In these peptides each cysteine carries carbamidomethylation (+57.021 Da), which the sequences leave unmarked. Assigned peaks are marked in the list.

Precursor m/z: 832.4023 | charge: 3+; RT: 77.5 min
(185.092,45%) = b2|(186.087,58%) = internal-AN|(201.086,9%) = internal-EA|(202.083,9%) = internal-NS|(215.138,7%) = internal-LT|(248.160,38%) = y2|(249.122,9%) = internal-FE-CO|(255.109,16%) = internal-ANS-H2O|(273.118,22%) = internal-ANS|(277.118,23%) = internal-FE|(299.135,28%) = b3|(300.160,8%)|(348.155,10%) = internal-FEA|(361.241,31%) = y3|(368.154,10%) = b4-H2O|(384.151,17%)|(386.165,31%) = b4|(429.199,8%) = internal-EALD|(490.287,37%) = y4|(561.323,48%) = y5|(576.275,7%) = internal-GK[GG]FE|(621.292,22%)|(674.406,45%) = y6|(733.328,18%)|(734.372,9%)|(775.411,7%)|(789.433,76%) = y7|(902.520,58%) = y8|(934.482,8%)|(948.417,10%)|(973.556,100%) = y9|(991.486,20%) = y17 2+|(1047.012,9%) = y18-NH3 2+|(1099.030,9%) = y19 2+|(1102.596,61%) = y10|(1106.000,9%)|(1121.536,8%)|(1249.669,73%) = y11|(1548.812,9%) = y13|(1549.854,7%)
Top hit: [Acetyl]-AANSQGNFDGK[GG]FEALDLAELTK [99%]
Molecular formula: C108H167N29O39
Explained intensity: 88%
From protein: FUN14 domain-containing protein 2 (Fundc2, Q9D6K8)
Taxon: Mus musculus
Stretches of unproven order: A1-A2, G6-D9, G10-K11, T21-K22

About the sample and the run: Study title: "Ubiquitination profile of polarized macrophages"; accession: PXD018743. Sampled organism(s): Mus musculus. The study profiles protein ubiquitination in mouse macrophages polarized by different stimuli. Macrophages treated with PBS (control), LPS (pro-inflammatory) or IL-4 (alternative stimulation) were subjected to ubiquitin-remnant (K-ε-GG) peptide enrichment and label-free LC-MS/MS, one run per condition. Experimental condition: material: macrophages; treatment: lipopolysaccharide; extract: K-ε-GG ubiquitin remnant peptide enrichment. Protease used: trypsin. Fragmentation: HCD; instrument: Q Exactive.